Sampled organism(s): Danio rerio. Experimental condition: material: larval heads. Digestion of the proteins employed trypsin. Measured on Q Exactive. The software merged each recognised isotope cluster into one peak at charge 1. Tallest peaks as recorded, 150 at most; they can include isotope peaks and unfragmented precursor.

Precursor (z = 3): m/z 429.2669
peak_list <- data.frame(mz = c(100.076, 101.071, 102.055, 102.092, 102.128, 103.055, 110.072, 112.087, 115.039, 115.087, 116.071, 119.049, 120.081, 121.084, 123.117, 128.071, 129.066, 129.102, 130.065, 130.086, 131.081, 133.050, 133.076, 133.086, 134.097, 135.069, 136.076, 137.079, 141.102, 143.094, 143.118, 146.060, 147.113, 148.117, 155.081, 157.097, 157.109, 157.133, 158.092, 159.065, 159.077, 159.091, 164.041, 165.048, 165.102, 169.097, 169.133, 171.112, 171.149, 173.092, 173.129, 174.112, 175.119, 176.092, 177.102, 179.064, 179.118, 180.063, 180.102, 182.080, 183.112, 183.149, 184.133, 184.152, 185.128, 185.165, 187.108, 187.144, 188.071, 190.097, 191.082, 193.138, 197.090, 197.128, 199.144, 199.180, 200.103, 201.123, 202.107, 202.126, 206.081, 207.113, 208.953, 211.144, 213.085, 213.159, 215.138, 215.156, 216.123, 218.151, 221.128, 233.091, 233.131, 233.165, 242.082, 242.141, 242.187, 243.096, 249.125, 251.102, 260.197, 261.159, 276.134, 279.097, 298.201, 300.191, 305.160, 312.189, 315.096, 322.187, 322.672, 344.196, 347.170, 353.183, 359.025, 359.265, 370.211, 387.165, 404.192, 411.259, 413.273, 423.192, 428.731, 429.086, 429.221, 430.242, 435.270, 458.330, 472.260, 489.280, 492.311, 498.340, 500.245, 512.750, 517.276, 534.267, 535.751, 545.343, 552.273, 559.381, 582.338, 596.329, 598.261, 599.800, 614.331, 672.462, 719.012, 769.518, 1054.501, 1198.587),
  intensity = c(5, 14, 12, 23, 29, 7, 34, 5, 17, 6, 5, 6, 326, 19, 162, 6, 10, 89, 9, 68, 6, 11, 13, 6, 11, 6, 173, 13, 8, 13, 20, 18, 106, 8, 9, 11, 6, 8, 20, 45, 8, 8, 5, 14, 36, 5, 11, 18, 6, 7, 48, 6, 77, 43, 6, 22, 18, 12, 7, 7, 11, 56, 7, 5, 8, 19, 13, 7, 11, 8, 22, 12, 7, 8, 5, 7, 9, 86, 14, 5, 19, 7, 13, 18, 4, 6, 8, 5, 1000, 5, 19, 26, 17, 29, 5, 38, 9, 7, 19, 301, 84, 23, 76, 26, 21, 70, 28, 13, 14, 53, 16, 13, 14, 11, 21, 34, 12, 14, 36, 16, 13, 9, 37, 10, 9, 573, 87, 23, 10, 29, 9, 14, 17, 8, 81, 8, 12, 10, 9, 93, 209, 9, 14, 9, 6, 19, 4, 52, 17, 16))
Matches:
#1 FQAGIPITVVIK 99%
Calculated monoisotopic mass: 1284.7806 Da; Share of listed intensity explained: 24%; Bond coverage: 10 of 11; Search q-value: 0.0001; Neutral mass: 1284.779 Da
Assignments: 101.071 (immonium Q) | 120.081 (immonium F) | 121.084 (immonium F 13C) | 129.102 (y1-H2O+) | 130.086 (y1-NH3+) | 147.113 (y1+) | 148.117 (y1+ 13C) | 242.187 (y2-H2O+) | 260.197 (y2+) | 276.134 (b2+) | 300.191 (internal TVV) | 312.189 (internal PIT) | 347.170 (b3+) | 359.265 (y3+) | 370.211 (internal QAGI) | 387.165 (b4-NH3+) | 404.192 (b4+) | 411.259 (internal PITV) | 413.273 (internal ITVV) | 458.330 (y4+) | 489.280 (a5+) | 500.245 (b5-NH3+) | 517.276 (b5+) | 559.381 (y5+) | 614.331 (b6+) | 672.462 (y6+) | 769.518 (y7+)